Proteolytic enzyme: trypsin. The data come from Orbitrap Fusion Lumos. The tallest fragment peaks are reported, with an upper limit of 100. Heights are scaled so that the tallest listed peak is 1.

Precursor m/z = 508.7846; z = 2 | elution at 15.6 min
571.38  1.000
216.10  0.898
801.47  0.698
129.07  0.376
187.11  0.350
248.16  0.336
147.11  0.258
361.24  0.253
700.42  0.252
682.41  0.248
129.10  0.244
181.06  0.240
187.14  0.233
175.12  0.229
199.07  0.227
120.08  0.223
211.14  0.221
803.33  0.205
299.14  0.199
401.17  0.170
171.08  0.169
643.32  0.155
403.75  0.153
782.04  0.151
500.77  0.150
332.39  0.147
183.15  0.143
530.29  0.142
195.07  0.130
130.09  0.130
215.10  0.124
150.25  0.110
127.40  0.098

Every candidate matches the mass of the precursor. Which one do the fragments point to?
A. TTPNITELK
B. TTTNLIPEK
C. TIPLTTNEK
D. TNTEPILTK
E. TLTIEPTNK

Final answer: D, TNTEPILTK. Matched b and y ions stand at 1 for A, 1 for B, 1 for C, 7 for D and 1 for E.

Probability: 99%
Fragment assignments:
mz,ion
129.10,y1-H2O
130.09,y1-NH3
147.11,y1
183.15,internal-PI-CO
199.07,b2-NH3
211.14,internal-PI
216.10,b2
248.16,y2
299.14,b3-H2O
361.24,y3
571.38,y5
682.41,y6-H2O
700.42,y6
801.47,y7